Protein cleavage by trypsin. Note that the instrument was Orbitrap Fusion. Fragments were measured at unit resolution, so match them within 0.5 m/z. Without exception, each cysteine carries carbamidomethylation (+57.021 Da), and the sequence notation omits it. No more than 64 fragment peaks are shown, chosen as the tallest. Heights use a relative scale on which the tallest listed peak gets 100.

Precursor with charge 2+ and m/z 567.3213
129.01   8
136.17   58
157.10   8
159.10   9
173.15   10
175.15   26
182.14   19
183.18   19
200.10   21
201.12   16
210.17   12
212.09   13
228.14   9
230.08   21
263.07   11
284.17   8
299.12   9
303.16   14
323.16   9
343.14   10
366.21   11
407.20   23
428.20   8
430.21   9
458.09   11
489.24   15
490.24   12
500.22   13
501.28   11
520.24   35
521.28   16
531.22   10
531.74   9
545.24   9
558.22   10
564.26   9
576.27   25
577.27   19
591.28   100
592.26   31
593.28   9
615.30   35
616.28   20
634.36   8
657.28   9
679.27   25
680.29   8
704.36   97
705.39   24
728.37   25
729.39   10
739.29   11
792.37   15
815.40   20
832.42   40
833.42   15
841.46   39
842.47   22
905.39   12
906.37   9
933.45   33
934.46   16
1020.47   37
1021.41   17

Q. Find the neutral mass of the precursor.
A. The calculation (m/z − 1.00728) × 2 returns 1132.628 Da.

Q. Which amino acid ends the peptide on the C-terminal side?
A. It is arginine (R).

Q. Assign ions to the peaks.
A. 175.15 (y1), 407.20 (y3), 520.24 (y4), 591.28 (y5), 704.36 (y6), 832.42 (y7), 933.45 (y8), 1020.47 (y9), 201.12 (b2), 430.21 (b4), 157.10 (y1-H2O), 815.40 (y7-NH3), 284.17 (b3-H2O), 173.15 (a2), 558.22 (precursor-H2O++), 521.28 (y4 iso1), 592.26 (y5 iso1), 705.39 (y6 iso1), 833.42 (y7 iso1), 934.46 (y8 iso1), 1021.41 (y9 iso1)

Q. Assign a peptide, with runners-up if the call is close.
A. ISTQIALTMR
ID confidence: 0.99
Alternatives: -

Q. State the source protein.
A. Succinyl-CoA synthetase (ADP-forming) alpha subunit (Tery_2751, Q110Z0), residues 19 to 28.

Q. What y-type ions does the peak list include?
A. y1, y3, y4, y5, y6, y7, y8 and y9.

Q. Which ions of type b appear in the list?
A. b2 and b4.

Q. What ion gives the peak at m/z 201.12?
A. That peak, m/z 201.12, is b2: the first 2 residues (IS), charge 1+.